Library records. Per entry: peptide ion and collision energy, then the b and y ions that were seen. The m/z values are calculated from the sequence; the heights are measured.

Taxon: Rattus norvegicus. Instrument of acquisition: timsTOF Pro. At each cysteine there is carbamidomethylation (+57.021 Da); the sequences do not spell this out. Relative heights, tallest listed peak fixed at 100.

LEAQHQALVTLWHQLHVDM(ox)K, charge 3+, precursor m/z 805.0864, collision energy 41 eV
-----
294.148 51 y2
354.177 30 b6²⁺
409.175 31 y3
442.230 23 b4
508.244 79 y4
512.256 76 y8²⁺
579.289 71 b5
602.838 100 b11²⁺
605.295 83 y9²⁺
645.302 47 y5
707.347 26 b6
712.361 53 y11²⁺
758.387 34 y6
764.407 55 b13²⁺
778.384 47 b7
828.436 9 b14²⁺
886.445 34 y7
891.468 64 b8
917.985 50 y15²⁺
953.508 52 b16²⁺
986.515 52 y16²⁺
990.537 58 b9
1003.042 53 b17²⁺
1023.504 19 y8
1060.555 54 b18²⁺
1086.063 30 y18²⁺
1091.584 33 b10
1134.073 70 b19²⁺
1204.668 16 b11
1390.748 28 b12
-----

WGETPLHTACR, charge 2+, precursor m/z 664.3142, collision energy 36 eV
-----
406.187 82 y3
474.198 88 b4
507.234 76 y4
644.293 74 y5
684.335 55 b6
757.377 100 y6
821.394 14 b7
854.430 73 y7
955.478 52 y8
1084.520 42 y9
1141.542 38 y10
-----

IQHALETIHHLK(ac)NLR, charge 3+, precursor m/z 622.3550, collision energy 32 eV
-----
379.209 43 b3
402.246 48 y3
411.751 56 y6²⁺
450.246 37 b4
480.280 62 y7²⁺
536.822 71 y8²⁺
563.330 61 b5
572.352 39 y4
587.346 52 y9²⁺
647.357 29 b11²⁺
651.867 30 y10²⁺
685.436 27 y5
708.410 100 y11²⁺
743.928 30 y12²⁺
789.431 45 b13²⁺
793.420 20 b7
812.458 48 y13²⁺
822.494 26 y6
876.487 32 y14²⁺
906.504 19 b8
959.553 24 y7
1043.563 24 b9
-----

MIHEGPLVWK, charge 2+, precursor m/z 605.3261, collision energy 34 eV
-----
333.192 60 y2
382.191 92 b3
432.261 46 y3
511.233 64 b4
568.255 54 b5
642.397 8 y5
699.419 73 y6
778.392 32 b7
828.461 18 y7
877.460 63 b8
965.520 100 y8
1078.604 63 y9
-----

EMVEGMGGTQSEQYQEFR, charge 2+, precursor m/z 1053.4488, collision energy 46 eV
-----
261.090 73 b2
360.159 10 b3
451.230 63 y3
489.201 76 b4
546.223 76 b5
579.289 79 y4
677.263 36 b6
734.285 12 b7
742.352 10 y5
791.306 100 b8
870.410 55 y6
892.354 39 b9
999.453 82 y7
1020.412 22 b10
1086.485 20 y8
1214.544 89 y9
1315.591 78 y10
1372.613 27 y11
1429.634 84 y12
1560.675 87 y13
1617.696 47 y14
-----

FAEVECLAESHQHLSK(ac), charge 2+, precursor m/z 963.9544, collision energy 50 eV
-----
276.155 45 y2
348.155 62 b3
389.239 34 y3
447.224 19 b4
526.298 78 y4
576.266 81 b5
654.357 67 y5
736.297 57 b6
791.416 47 y6
849.381 46 b7
878.448 44 y7
920.418 56 b8
1007.490 100 y8
1049.461 30 b9
1078.528 13 y9
1191.612 37 y10
1351.642 43 y11
1401.610 36 b12
1480.685 32 y12
1538.669 46 b13
-----

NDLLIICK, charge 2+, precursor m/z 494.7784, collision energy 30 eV
-----
307.143 100 y2
343.161 27 b3
420.228 46 y3
456.245 23 b4
533.312 60 y4
569.329 18 b5
646.396 33 y5
-----

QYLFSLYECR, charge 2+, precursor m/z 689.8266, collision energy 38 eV
-----
292.129 84 b2
335.150 97 y2
405.213 86 b3
464.192 58 y3
627.255 77 y4
740.340 57 y5
827.372 100 y6
915.461 22 b7
974.440 73 y7
1087.524 45 y8
-----

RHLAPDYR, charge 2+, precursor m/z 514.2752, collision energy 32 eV
-----
294.167 3 b2
338.182 83 y2
407.251 8 b3
453.209 2 y3
478.288 12 b4
550.262 15 y4
575.341 3 b5
621.299 10 y5
690.368 100 b6
734.383 19 y6
853.432 2 b7
871.442 22 y7
-----

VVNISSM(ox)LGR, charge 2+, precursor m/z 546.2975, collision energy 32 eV
-----
313.187 100 b3
513.303 50 b5
579.292 31 y5
600.335 39 b6
666.324 94 y6
779.408 41 y7
893.451 20 y8
992.519 7 y9
-----

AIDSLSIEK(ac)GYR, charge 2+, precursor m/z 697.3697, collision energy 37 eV
-----
300.155 56 b3
338.182 56 y2
387.187 51 b4
395.204 40 y3
500.271 29 b5
565.309 38 y4
587.304 37 b6
694.352 34 y5
807.436 56 y6
829.430 37 b8
894.468 100 y7
1007.552 16 y8
1056.557 6 b10
1094.584 30 y9
1209.611 37 y10
-----

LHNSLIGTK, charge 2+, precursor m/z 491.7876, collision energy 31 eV
-----
251.150 36 b2
305.182 89 y3
365.193 64 b3
418.266 42 y4
452.225 84 b4
565.309 30 b5
618.382 73 y6
678.393 42 b6
732.425 100 y7
735.415 46 b7
869.484 58 y8
-----